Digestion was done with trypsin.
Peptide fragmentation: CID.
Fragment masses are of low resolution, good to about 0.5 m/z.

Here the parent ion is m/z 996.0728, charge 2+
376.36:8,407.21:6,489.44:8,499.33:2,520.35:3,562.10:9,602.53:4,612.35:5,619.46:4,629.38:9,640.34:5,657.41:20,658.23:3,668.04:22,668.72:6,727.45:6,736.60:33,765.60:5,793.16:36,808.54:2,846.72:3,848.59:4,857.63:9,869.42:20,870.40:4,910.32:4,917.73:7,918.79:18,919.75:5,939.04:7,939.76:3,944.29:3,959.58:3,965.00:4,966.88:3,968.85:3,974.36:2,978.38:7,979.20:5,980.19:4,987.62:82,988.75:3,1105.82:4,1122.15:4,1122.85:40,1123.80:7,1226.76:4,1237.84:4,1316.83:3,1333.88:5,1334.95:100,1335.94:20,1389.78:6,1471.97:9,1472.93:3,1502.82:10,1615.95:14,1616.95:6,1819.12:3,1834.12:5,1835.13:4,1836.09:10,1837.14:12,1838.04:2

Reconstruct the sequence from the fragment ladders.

The neutral mass of the precursor (m/z 996.0728, 2+) is 1990.131 Da.

Reading from the C-terminal end, the y series starts at water plus a proton (19.018):
y1 376.36: +357.34 = K(+229.16)
y2 489.44: +113.08 = L/I
y3 602.53: +113.09 = L/I
y4 765.60: +163.07 = Y
y5 1122.85: +357.25 = K(+229.16)
y6 1237.84: +114.99 = D
y7 1334.95: +97.11 = P
y8 1471.97: +137.02 = H
Step from the last y ion to MH+: 519.17 = a stretch of undetermined residues

b series, reading in from the N-terminus, initial value a proton (1.007):
b? 407.21: +406.20 = a stretch of undetermined residues
b? 520.35: +113.14 = L/I
b? 657.41: +137.06 = H
b? 869.42: +212.01 = perhaps D + P, or L/I + V (order unknown)
b? 1226.76: +357.34 = K(+229.16)
b? 1389.78: +163.02 = Y
b? 1502.82: +113.04 = L/I
b? 1615.95: +113.13 = L/I
Interval from the last b ion to the full peptide (MH+ less H2O): 357.18 = K(+229.16)

These singly charged ions give only part of the sequence: {406.20}LHPDK[+229.1629]YLLK[+229.1629]. L = Leu or Ile.

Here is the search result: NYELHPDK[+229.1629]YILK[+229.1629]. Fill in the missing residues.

- NYE: calculated 406.149, observed 406.20
Peptide mass: 1990.129 Da (calculated).

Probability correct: 0.99
Fragment ions: y1 376.36 | y2 489.44 | y3 602.53 | y4 765.60 | y5 1122.85 | y6 1237.84 | y6^2+ 619.46 | y7 1334.95 | y7^2+ 668.04 | y8 1471.97 | y8^2+ 736.60 | y9^2+ 793.16 | y10^2+ 857.63 | y11^2+ 939.04 | b3 407.21 | b4 520.35 | b5 657.41 | b7 869.42 | b8 1226.76 | b9 1389.78 | b10 1502.82 | b11 1615.95 | b11^2+ 808.54 | y5-NH3 1105.82 | y7-H2O 1316.83 | y10-H2O^2+ 848.59 | b5-NH3 640.34 | a5 629.38 | b5 M+1 658.23 | b7 M+1 870.40 | y5 M+1 1123.80 | y7 M+1 1335.94 | y8 M+1 1472.93 | b11 M+1 1616.95